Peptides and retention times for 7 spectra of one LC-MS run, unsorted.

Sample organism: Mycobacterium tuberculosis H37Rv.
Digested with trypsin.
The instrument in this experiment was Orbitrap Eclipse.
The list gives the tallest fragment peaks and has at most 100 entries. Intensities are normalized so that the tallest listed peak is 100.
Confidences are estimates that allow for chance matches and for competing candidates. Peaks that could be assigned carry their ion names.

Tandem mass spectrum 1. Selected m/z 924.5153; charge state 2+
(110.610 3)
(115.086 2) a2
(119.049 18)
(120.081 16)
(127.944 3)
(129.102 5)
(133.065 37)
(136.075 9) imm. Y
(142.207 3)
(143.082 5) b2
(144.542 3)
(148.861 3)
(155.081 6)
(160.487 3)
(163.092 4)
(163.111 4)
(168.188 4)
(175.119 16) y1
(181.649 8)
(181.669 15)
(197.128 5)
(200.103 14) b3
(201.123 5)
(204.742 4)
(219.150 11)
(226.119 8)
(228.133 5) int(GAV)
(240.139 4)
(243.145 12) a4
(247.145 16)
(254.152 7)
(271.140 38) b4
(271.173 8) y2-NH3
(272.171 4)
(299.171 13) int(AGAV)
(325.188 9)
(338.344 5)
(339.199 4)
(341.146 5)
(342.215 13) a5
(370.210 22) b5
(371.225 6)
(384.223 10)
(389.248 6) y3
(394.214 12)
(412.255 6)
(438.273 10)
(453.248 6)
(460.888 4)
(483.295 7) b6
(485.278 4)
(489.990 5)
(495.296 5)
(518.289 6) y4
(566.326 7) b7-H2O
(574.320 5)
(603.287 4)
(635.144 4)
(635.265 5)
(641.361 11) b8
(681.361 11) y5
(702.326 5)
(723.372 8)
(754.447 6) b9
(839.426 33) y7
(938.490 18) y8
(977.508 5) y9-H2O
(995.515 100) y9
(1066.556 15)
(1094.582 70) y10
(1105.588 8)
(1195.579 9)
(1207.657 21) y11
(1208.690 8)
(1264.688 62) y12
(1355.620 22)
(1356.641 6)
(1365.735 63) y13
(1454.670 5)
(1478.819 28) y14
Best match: AAGAVLTGLVGVSAYETLR
ID confidence: high, 99%
RT (min): 104.1

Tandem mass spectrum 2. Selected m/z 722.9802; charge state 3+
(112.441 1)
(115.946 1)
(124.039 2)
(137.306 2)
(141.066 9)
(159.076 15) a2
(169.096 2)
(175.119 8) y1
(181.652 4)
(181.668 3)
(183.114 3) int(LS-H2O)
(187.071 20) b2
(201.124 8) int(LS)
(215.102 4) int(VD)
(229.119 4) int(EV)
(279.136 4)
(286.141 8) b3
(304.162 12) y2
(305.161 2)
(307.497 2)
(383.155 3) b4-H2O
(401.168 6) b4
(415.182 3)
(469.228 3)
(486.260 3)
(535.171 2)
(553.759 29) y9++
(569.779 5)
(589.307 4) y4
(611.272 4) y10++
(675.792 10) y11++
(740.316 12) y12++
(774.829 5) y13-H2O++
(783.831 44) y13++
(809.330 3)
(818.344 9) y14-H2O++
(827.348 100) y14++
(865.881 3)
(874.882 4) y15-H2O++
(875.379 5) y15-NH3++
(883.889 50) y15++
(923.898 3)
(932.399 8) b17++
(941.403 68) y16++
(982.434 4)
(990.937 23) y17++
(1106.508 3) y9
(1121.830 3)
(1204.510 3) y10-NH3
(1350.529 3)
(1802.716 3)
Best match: GEVDLSSEEDTSEAEREER
ID confidence: high, 99%
RT (min): 48.1

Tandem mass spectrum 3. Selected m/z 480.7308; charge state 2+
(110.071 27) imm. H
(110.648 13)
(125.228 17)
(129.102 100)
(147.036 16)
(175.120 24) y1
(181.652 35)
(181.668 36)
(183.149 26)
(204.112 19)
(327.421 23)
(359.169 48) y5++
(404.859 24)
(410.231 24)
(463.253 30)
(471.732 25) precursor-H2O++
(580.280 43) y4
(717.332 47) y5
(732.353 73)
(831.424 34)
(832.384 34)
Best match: KDHEFER
ID confidence: fairly high, 95%
RT (min): 18.0

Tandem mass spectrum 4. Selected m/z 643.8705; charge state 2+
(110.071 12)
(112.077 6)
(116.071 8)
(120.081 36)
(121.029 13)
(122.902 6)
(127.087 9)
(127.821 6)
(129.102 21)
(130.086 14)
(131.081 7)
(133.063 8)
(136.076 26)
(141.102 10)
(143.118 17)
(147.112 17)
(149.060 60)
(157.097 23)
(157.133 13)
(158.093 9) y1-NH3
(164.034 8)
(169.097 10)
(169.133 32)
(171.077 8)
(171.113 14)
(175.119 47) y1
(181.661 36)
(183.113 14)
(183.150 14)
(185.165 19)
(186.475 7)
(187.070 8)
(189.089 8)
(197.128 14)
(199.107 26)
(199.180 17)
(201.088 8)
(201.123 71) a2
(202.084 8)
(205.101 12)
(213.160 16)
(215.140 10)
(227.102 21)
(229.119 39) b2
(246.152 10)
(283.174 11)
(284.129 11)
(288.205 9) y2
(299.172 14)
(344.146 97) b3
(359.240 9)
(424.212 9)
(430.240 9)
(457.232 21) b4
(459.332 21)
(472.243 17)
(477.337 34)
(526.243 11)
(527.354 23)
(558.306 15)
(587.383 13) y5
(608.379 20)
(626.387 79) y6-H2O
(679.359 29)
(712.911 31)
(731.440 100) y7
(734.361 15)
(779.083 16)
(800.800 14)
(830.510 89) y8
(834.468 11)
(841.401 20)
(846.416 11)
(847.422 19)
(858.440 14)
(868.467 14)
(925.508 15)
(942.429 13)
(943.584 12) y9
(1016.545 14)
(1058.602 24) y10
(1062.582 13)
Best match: DLDIVSGTVVLR
ID confidence: high, 99%
RT (min): 93.2

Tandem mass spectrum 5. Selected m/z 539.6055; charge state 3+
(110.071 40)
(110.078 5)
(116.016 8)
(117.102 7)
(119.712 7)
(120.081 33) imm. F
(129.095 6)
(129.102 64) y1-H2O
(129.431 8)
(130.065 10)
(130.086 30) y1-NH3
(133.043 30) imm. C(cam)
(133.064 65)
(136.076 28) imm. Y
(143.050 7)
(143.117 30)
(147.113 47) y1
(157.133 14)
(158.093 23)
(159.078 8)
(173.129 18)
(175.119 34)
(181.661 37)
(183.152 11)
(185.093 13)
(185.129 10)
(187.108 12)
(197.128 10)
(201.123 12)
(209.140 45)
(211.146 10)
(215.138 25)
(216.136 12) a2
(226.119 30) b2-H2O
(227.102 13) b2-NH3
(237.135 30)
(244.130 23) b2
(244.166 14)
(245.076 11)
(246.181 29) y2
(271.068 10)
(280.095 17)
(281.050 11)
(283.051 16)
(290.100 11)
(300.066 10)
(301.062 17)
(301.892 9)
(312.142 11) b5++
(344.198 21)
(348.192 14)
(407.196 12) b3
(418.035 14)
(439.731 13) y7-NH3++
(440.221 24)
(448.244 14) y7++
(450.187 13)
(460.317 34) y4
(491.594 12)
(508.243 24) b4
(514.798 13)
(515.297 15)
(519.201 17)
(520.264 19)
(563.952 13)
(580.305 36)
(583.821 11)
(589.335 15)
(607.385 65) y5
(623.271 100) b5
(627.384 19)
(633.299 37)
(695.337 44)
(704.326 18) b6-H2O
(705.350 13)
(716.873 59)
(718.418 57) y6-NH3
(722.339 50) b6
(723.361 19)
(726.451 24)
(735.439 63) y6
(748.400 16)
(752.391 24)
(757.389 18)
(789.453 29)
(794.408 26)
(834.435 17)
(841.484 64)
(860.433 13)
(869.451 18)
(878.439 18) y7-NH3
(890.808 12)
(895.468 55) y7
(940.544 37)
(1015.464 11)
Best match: DKYTDVC(+57.02)QFTLVK
ID confidence: high, 99%
RT (min): 81.8

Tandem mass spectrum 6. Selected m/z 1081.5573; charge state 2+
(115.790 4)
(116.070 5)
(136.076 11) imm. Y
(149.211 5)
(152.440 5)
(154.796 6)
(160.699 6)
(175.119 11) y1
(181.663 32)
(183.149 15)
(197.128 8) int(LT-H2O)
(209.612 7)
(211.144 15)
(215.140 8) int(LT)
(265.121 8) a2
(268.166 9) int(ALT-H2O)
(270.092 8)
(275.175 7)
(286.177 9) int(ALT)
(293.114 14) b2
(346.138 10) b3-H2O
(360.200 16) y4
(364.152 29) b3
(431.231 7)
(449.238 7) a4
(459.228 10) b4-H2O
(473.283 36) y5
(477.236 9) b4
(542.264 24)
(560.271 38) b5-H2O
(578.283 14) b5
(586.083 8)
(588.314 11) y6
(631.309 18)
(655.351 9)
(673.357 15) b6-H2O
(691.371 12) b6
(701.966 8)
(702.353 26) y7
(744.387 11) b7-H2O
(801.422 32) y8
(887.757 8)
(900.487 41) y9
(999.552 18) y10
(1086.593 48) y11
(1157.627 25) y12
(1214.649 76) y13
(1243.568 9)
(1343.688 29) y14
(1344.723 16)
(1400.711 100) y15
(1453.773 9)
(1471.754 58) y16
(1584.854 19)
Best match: EYALTLAGEGASVVVNDLGGAR
ID confidence: high, 99%
RT (min): 107.1

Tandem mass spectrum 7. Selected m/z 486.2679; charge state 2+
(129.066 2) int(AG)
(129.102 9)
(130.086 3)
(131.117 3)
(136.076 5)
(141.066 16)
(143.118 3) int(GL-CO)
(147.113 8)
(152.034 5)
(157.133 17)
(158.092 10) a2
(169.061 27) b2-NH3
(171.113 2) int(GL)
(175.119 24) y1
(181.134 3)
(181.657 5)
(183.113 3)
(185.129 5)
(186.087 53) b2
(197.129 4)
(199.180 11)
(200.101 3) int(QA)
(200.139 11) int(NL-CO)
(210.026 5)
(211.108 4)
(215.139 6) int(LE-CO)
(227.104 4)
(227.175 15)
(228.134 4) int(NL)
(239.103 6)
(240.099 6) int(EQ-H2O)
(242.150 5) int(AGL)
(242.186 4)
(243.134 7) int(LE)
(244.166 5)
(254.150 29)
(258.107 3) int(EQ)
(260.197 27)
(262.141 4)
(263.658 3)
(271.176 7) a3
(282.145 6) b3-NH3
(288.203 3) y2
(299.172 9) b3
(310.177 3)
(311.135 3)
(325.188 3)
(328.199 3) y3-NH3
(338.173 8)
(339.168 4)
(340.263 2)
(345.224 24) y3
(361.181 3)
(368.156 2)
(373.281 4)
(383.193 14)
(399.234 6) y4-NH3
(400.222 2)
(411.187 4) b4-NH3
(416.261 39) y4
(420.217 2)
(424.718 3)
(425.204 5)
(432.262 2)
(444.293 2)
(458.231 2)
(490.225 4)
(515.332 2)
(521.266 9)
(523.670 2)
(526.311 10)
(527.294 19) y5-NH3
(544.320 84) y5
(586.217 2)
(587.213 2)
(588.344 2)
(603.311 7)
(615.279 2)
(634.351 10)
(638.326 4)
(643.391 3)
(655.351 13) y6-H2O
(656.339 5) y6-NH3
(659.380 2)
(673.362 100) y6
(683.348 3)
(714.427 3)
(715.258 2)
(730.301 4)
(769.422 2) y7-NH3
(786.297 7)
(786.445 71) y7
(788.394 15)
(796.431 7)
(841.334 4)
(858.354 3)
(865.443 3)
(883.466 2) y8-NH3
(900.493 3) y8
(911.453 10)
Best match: ANLEQAGLR
ID confidence: high, 99%
RT (min): 43.4